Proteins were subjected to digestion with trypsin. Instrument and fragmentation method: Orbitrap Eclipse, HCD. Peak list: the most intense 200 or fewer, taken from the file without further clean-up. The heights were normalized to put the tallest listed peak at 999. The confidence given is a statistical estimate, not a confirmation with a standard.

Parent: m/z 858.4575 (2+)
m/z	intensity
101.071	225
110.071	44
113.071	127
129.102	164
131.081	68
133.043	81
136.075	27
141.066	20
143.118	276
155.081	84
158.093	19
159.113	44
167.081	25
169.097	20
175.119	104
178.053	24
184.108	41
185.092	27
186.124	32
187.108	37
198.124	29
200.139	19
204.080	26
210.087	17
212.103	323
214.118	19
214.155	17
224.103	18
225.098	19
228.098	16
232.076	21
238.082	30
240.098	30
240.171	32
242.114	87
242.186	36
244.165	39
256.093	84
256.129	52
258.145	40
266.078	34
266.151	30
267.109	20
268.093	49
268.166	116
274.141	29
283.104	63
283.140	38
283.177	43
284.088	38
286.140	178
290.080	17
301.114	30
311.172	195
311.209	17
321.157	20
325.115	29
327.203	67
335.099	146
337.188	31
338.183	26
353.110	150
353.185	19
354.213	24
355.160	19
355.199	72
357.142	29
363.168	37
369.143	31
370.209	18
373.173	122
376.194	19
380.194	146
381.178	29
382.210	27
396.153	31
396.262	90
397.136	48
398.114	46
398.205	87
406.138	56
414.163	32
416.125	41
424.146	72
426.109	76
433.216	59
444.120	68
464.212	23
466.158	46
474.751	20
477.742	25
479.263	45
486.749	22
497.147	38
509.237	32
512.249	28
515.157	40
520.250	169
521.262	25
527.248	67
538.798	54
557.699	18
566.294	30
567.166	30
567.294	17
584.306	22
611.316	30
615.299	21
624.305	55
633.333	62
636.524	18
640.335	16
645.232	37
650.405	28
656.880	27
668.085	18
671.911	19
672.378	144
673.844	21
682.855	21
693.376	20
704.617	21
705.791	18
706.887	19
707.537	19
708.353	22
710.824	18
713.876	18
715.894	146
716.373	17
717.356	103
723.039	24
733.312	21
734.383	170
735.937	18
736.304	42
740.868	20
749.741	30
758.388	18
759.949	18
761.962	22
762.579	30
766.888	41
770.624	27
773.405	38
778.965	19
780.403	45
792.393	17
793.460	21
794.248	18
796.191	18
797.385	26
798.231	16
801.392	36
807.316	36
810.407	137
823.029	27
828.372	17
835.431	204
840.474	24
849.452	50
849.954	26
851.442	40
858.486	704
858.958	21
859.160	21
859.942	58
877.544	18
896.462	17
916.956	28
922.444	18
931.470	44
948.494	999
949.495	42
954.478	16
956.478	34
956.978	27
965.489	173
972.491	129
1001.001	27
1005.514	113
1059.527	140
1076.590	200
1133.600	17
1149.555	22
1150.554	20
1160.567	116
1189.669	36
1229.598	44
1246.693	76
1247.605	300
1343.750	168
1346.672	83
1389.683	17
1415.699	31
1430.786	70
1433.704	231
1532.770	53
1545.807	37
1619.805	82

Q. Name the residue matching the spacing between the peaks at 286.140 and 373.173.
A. A residue mass of 87.032, that of serine (S), matches the observed gap of 87.033.

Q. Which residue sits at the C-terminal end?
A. Arginine, written R.

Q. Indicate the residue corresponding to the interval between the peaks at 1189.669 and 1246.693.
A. Observed difference: 57.024. Matching residue: glycine (G). Residue mass: 57.021.

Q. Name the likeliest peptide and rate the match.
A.
#1 [+57.0215]-IDSPGLKPASQQVYR: very likely

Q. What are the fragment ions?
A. 175.119: y1 | 338.183: y2 | 693.376: y5 | 780.403: y6 | 851.442: y7 | 948.494: y8 | 474.751: y8^2+ | 1076.590: y9 | 538.798: y9^2+ | 1189.669: y10 | 1246.693: y11 | 1343.750: y12 | 672.378: y12^2+ | 1430.786: y13 | 715.894: y13^2+ | 1545.807: y14 | 773.405: y14^2+ | 286.140: b2 | 373.173: b3 | 527.248: b5 | 640.335: b6 | 158.093: y1-17 | 321.157: y2-17 | 931.470: y8-17 | 706.887: y13-18^2+ | 355.160: b3-18 | 509.237: b5-18 | 1133.600: b11-18 | 143.118: a1 | 258.145: a2 | 849.452: precursor-18^2+ | 224.103: int. SPG-18 | 242.114: int. SPG | 256.129: int. PAS | 268.166: int. PGL | 355.199: int. SPGL | 357.142: int. DSPG | 396.262: int. PGLK | 512.249: int. PASQQ | 611.316: int. PASQQV | 101.071: Imm-Q | 136.075: Imm-Y | 849.954: precursor-18^2+ iso1 | 949.495: y8 iso1

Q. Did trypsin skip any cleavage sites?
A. Zero missed sites.

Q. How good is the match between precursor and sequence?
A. The theoretical m/z is 858.4574, which gives an error of +0.1 ppm.

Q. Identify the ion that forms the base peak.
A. The identity of the m/z 948.494 peak is y8: the last 8 residues (PASQQVYR), charge 1+.

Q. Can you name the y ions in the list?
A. y1, y2, y5, y6, y7, y8, y9, y10, y11, y12, y13 and y14.